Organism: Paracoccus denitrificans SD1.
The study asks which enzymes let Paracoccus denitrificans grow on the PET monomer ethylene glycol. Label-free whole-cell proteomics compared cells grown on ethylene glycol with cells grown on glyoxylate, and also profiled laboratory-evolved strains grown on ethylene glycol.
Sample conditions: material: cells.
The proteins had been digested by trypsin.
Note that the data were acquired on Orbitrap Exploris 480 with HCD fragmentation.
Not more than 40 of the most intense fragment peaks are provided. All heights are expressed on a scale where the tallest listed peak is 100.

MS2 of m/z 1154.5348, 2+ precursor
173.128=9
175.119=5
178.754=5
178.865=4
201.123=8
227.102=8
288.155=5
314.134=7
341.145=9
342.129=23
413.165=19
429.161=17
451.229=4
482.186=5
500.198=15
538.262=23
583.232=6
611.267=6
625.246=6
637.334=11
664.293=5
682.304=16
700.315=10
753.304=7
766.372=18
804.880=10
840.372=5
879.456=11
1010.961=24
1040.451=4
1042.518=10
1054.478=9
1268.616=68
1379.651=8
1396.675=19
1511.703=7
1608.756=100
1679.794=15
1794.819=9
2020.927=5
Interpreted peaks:
1608.756 y13
1268.616 y10
1010.961 y17^2+
342.129 PED internal
538.262 y4
413.165 PEDA internal
1396.675 y11
766.372 y6
429.161 SPED internal
682.304 b7-H2O
1679.794 y14
879.456 y7
637.334 y5
804.880 y13^2+
1042.518 y8
700.315 b7
1794.819 y15
341.145 PDQ internal
173.128 a2
1054.478 y18^2+
227.102 PE internal
201.123 b2
1379.651 y11-NH3
314.134 SPE internal
1511.703 y12
625.246 PEDAPD internal
611.267 b6-H2O
288.155 b3
175.119 y1
2020.927 y17
451.229 y3
1040.451 b10
Best match: TVSPEDAPDQPEYIEVSFER (confidence 0.99)
Molecular formula: C101H150N24O38 | Calculated mass: 2307.0543 Da | Precursor error: +0.3 ppm | Intensity explained: 91% | Backbone bonds with an ion: 15 of 19 | Protein match: Argininosuccinate synthase (argG, A1AZB7) | Residues: 212-231 | Organism: Paracoccus denitrificans | Neutral mass: 2307.055 Da